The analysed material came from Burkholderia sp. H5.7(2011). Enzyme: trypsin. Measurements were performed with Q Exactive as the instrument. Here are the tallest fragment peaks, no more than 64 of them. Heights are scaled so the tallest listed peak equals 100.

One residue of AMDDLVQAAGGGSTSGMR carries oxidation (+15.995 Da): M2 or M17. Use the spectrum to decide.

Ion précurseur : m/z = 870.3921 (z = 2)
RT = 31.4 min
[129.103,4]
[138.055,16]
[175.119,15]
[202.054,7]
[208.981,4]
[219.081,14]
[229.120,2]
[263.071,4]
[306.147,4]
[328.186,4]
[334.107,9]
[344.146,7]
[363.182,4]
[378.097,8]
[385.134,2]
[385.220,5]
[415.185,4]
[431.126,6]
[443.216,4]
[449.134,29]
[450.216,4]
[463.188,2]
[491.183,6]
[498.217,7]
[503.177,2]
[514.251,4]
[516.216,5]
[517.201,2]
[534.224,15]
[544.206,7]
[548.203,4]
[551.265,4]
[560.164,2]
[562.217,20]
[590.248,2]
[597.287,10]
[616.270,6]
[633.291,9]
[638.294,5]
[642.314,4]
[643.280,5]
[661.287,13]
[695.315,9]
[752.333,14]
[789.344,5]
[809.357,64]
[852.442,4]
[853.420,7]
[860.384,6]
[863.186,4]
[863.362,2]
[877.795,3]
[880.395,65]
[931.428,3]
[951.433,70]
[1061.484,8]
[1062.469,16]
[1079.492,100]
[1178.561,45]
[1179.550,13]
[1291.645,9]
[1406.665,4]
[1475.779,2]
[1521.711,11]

AM[+15.9949]DDLVQAAGGGSTSGMR, with M2 as the site. y10 at 880.395, y11 at 951.433 and y12 at 1079.492 will fit M2 but will not fit M17.

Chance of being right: 99%
Peak annotations: 175.12 y1, 363.18 y3, 450.22 y4, 551.27 y5, 638.29 y6, 695.32 y7, 752.33 y8, 809.36 y9, 880.40 y10, 951.43 y11, 1079.49 y12, 1178.56 y13, 1291.65 y14, 1406.67 y15, 1521.71 y16, 219.08 b2, 334.11 b3, 449.13 b4, 562.22 b5, 661.29 b6, 789.34 b7, 860.38 b8, 931.43 b9, 863.36 y10-17, 1061.48 y12-18, 1062.47 y12-17, 385.13 b4-64, 431.13 b4-18, 498.22 b5-64, 544.21 b5-18, 597.29 b6-64, 643.28 b6-18, 534.22 a5, 633.29 a6, 229.12 internal DL, 263.07 internal M[+15.9949]D, 328.19 internal DLV, 344.15 internal DDL, 378.10 internal M[+15.9949]DD, 443.22 internal DDLV, 491.18 internal M[+15.9949]DDL